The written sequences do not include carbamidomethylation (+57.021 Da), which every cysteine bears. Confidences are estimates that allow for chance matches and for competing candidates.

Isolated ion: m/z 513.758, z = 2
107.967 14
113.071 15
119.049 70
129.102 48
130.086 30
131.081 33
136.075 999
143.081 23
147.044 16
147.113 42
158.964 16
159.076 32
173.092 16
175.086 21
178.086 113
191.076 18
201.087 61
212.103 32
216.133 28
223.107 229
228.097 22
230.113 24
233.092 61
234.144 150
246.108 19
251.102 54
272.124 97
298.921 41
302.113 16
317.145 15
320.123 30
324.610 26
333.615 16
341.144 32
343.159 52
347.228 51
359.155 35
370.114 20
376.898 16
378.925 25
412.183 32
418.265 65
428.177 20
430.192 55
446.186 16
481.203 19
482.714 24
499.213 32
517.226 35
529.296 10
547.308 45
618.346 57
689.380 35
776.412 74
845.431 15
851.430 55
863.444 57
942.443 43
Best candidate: YSSAAEAISK (confidence 0.99)
PTMs: none | Chemical formula: C44H71N11O17 | Monoisotopic mass: 1025.5029 Da | Intensity explained: 76% | Backbone bonds with an ion: 9 of 9 | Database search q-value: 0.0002 | Protein: Carbonic anhydrase 1 (Ca1, B0BNN3) | Residues: 129-138 | Protein's organism: Rattus norvegicus | Order not shown by the fragments: none
Peak annotations:
- 147.11: y1
- 234.14: y2
- 347.23: y3
- 418.27: y4
- 547.31: y5
- 618.35: y6
- 689.38: y7
- 776.41: y8
- 863.44: y9
- 251.10: b2
- 129.10: y1-H2O
- 130.09: y1-NH3
- 216.13: y2-H2O
- 529.30: y5-H2O
- 845.43: y9-H2O
- 233.09: b2-H2O
- 320.12: b3-H2O
- 223.11: a2
- 131.08: int. SA-CO
- 143.08: int. AA
- 159.08: int. SA
- 173.09: int. AE-CO
- 201.09: int. AE
- 212.10: int. SAA-H2O
- 228.10: int. SSA-H2O
- 230.11: int. SAA
- 246.11: int. SSA
- 272.12: int. AAE
- 317.15: int. SSAA
- 343.16: int. AAEA
- 359.16: int. SAAE
- 136.08: Y immonium

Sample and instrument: The sample was prepared from Rattus norvegicus. Experimental condition: method: nanoLC-MS/MS, data-dependent acquisition, label-free. The proteins underwent trypsin digestion.